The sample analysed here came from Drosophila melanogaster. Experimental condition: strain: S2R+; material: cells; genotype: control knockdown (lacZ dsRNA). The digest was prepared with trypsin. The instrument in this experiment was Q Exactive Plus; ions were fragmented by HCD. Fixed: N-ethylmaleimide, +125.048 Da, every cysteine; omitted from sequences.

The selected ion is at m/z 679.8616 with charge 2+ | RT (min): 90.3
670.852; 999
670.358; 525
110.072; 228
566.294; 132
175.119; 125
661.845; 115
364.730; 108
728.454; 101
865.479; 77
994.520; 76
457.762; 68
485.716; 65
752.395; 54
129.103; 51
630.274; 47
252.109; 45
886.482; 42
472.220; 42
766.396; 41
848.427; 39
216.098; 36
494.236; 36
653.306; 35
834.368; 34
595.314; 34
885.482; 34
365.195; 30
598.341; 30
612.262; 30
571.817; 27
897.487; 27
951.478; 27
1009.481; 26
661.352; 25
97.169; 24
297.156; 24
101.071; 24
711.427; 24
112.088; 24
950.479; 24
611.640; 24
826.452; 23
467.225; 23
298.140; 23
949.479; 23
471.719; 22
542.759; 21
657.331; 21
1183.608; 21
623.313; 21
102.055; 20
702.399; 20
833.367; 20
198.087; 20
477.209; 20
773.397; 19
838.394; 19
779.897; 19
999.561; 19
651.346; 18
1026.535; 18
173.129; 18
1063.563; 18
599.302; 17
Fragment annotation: 670.852: parent-H2O++, 110.072: imm(H), 566.294: y_9++, 175.119: y_1, 865.479: y_7, 994.520: y_8, 752.395: y_6, 252.109: int NH, 494.236: b_4, 365.195: b_3, 112.088: imm(R-NH3), 467.225: y_3, 623.313: y_10++, 102.055: imm(E), 477.209: b_4-NH3, 651.346: y_5
Possible peptides:
* INHEITAIYER	0.90
Share of listed intensity explained: 48%
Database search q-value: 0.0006
Protein: Muscle-specific protein 300 kDa (Msp300, M9MRD1)
Location: 8028-8038
Organism: Drosophila melanogaster
Measured neutral mass: 1357.709 Da
Order not shown by the fragments: A7-I8, Y9-E10